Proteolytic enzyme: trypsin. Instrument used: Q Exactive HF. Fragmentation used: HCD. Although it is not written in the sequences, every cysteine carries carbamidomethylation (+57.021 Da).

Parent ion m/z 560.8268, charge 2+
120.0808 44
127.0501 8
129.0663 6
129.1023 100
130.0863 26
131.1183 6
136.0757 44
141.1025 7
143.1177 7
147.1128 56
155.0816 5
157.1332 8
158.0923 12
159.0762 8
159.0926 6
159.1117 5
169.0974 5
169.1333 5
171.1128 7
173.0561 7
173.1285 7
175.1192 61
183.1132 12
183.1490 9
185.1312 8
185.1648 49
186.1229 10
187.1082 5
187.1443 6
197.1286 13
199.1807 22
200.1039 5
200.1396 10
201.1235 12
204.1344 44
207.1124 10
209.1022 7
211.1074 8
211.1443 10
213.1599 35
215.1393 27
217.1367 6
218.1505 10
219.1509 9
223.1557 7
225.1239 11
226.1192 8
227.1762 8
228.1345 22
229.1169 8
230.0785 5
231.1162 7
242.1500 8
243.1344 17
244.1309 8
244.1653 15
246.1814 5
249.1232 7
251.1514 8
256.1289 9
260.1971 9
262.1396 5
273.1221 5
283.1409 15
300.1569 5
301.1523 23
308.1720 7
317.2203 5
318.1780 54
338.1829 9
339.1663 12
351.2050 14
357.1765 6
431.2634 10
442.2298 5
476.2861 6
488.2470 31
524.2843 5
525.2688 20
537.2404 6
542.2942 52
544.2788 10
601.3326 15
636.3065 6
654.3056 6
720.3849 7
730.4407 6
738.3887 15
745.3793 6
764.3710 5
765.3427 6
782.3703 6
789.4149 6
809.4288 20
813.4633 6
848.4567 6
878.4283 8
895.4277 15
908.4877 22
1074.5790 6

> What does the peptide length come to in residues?
10 amino acid residues.

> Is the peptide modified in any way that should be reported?
No, nothing to report.

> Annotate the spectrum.
175.1192 y1, 488.2470 y4, 601.3326 y5, 738.3887 y6, 809.4288 y7, 908.4877 y8, 213.1599 b2, 158.0923 y1-NH3, 720.3849 y6-H2O, 185.1648 a2

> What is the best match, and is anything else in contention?
VLVAHIPSER
Probability: 99%